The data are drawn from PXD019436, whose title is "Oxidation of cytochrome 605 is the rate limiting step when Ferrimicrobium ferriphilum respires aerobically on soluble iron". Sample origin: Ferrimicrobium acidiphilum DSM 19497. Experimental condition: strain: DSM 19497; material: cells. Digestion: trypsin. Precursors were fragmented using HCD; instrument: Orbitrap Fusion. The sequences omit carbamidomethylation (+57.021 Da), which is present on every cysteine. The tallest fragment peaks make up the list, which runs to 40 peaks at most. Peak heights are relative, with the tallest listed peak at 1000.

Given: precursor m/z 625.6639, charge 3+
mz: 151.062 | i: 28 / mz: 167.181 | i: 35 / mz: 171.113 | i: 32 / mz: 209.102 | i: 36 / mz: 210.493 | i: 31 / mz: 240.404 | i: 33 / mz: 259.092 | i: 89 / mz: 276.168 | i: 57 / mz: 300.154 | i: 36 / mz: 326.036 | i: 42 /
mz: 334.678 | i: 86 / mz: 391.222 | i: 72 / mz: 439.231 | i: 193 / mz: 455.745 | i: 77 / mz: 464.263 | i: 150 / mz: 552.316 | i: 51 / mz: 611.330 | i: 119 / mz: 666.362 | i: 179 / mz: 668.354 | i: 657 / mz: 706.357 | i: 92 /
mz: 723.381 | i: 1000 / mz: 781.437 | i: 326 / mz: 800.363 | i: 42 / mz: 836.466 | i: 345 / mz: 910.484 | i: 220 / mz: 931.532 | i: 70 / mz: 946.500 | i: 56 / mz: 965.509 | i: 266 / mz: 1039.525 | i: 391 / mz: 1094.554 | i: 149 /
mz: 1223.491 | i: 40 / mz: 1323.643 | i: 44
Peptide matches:
1) HAAALFGLEELGNIYTR | secure, 99%
Modified residues: none; Chemical formula: C85H131N23O25; Theoretical neutral mass: 1873.9686 Da; Bonds covered: 12 of 16; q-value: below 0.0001
Fragment matches:
- 276.168: y2
- 439.231: y3
- 552.316: y4
- 666.362: y5
- 723.381: y6
- 836.466: y7
- 965.509: y8
- 1094.554: y9
- 209.102: b2
- 464.263: b5
- 611.330: b6
- 668.354: b7
- 334.678: b7++
- 781.437: b8
- 391.222: b8++
- 910.484: b9
- 455.745: b9++
- 1039.525: b10
- 171.113: int GL
- 259.092: int EE
- 300.154: int GLE